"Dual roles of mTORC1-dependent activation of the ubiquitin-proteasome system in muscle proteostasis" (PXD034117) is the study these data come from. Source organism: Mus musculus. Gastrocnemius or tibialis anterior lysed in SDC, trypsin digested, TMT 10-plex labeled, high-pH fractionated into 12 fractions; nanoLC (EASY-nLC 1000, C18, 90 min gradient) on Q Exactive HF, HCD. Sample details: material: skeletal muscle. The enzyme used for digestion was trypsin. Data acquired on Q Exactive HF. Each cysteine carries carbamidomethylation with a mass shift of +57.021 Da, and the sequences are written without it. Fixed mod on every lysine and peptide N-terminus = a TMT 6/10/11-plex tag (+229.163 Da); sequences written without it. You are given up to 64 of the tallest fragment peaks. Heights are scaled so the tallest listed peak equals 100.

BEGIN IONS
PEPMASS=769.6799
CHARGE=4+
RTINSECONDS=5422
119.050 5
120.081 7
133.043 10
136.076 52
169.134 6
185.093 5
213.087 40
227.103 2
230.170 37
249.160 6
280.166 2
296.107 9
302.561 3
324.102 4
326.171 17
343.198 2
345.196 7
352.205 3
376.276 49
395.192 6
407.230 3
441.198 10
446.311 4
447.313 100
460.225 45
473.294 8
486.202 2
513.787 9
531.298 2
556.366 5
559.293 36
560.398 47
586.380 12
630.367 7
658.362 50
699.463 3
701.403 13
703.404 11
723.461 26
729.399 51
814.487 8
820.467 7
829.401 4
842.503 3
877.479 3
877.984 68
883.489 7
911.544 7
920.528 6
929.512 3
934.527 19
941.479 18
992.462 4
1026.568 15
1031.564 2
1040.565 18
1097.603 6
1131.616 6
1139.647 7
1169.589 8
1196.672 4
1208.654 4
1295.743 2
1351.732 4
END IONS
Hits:
* DDVVAPDLDLKDLPDLCYLAK, confident
Chemical formula: C130[13C]12H230N27[15N]3O42S | Precursor error: +2.8 ppm | Matched intensity: 84% | Bond coverage: 16 of 20 | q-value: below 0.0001 | Protein: Titin (Ttn, A2ASS6) | Position in protein: 21764-21784 | Organism: Mus musculus | Order not shown by the fragments: P6-D7, L8-D9, L10-K11, P14-D15
Peak annotations: 133.043 = imm(C(cam)) | 136.076 = imm(Y) | 185.093 = int PD-CO | 213.087 = int PD | 230.170 = whole tag | 296.107 = int CY-CO | 324.102 = int CY | 326.171 = int PDL | 345.196 = b1+ | 376.276 = y1+ | 441.198 = int PDLD | 447.313 = y2+ | 460.225 = b2+ | 473.294 = int KD | 486.202 = int PDLC | 531.298 = a3+ | 559.293 = b3+ | 560.398 = y3+ | 586.380 = int DLK | 630.367 = a4+ | 658.362 = b4+ | 699.463 = int LDLK | 701.403 = a5+ | 723.461 = y4+ | 729.399 = b5+ | 820.467 = b11++ | 877.984 = b12++ | 883.489 = y5+ | 911.544 = int PDLDLK | 934.527 = b13++ | 941.479 = b7+ | 1031.564 = b15-H2O++ | 1040.565 = b15++ | 1169.589 = b9+ | 1208.654 = y8+